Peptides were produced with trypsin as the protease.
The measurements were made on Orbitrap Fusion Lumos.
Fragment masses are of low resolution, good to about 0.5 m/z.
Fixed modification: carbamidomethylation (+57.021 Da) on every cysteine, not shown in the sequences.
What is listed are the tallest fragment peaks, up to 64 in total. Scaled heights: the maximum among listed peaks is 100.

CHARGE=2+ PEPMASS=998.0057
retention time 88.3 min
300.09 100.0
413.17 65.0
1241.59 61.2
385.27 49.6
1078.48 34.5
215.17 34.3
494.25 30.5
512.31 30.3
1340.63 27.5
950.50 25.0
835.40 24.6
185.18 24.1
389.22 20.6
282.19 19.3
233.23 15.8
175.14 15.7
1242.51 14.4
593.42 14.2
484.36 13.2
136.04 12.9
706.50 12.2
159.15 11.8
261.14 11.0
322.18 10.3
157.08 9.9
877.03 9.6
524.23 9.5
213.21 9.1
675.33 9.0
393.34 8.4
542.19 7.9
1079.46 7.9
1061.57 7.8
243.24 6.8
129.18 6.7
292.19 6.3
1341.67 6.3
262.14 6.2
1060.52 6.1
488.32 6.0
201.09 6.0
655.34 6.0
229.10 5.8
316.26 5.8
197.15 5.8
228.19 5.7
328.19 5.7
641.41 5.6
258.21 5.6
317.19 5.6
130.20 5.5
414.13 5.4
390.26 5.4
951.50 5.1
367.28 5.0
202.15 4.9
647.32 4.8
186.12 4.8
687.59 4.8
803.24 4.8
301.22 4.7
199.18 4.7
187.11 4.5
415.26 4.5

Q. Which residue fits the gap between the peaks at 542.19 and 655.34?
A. Difference 113.15, in line with leucine or isoleucine (L/I) (residue mass 113.08).

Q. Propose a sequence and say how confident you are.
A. EIPSDIVYQDELVTAFR
Match probability: 0.99
Not ruled out: none in contention

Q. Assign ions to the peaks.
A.
136.04	imm Y
157.08	y1-H2O
175.14	y1
215.17	a2
243.24	b2
322.18	y2 or b3-H2O
393.34	y3
494.25	y4
524.23	b5-H2O
542.19	b5
593.42	y5
655.34	b6
706.50	y6
835.40	y7
877.03	y15^2
950.50	y8
951.50	y8 13C
1060.52	y9-H2O
1061.57	y9-NH3
1078.48	y9
1079.46	y9 13C
1241.59	y10
1242.51	y10 13C
1340.63	y11
1341.67	y11 13C